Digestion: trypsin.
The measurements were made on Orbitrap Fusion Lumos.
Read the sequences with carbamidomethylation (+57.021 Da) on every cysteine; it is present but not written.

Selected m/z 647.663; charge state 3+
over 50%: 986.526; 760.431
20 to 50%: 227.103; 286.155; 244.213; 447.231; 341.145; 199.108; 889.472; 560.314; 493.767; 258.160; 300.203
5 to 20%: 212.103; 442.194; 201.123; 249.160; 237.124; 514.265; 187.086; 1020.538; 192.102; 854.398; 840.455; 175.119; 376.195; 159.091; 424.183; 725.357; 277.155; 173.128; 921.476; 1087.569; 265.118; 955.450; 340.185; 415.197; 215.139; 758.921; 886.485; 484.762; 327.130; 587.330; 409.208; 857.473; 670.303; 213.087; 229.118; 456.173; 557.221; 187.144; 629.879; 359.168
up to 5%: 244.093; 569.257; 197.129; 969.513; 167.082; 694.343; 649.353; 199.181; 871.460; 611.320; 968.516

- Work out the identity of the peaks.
  y1 +R 175.119
y3 +NS 376.195
y4 +A 447.231
y5 +L 560.314
y7 +IS 760.431
y8 +E 889.472
y9 +P 986.526
y9^2 493.767
y10 +T 1087.569
b2 +VW 286.155
b4 +LD 514.265
b5 +P 611.320
b6 +N 725.357
b7 +E 854.398
b8 +T 955.450
y3-17 359.168
y8-18 871.460
y9-18 968.516
y9-18^2 484.762
a2 258.160
internal IS-28 173.128
internal TP 199.108
internal IS 201.123
internal PN 212.103
internal DP 213.087
internal PE 227.103
internal LD 229.118
internal NE 244.093
internal DPN 327.130
internal PEI 340.185
internal PNE 341.145
internal WLD 415.197
internal PNET 442.194
internal DPNE 456.173
immonium W 159.091
y9-18 M+1 969.513

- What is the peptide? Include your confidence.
    VWLDPNETPEISLANSR	secure, 99%

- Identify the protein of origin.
  Ribosomal protein L19 (EHI_110340, C4LU86), residues 22 to 38 (shared; other genes: 1).

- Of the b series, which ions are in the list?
  b2, b4, b5, b6, b7 and b8.